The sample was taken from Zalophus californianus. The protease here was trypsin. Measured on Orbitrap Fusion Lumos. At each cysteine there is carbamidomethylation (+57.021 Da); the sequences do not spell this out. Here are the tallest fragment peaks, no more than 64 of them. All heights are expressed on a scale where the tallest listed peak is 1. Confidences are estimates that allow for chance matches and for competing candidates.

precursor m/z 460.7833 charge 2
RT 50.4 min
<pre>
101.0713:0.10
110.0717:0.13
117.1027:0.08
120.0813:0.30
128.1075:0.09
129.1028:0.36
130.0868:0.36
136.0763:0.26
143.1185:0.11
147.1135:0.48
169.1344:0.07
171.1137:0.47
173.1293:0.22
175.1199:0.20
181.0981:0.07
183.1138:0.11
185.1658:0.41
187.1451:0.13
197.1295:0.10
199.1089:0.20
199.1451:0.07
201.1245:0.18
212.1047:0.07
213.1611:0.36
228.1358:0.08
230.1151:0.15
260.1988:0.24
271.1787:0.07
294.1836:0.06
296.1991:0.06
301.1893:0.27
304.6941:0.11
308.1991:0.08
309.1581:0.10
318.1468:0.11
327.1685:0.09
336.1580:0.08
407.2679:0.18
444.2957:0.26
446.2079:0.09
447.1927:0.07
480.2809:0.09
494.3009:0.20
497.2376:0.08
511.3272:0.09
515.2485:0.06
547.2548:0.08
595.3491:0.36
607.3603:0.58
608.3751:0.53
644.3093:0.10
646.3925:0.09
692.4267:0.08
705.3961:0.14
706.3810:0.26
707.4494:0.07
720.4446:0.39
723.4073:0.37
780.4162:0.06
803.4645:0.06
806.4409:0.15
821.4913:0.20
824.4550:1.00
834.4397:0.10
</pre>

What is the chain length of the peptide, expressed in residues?
8 residues in total.

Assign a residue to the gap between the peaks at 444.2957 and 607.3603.
The residue mass of tyrosine (Y) is 163.0633, which matches the gap of 163.0646.

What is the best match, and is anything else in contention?
VTIYGVIR (99%)

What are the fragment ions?
175.1199,y1
444.2957,y4
607.3603,y5
720.4446,y6
821.4913,y7
201.1245,b2
271.1787,y2-NH3
183.1138,b2-H2O
296.1991,b3-H2O
173.1293,a2
136.0763,immonium Y

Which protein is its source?
Tenascin (TNC, A0A6P9EX31), residues 1142 to 1149.

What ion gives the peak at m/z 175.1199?
That peak, m/z 175.1199, is y1: the last residue (R), charge 1+.

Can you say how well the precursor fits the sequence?
The computed m/z is 460.7818; the error is therefore +3.2 ppm.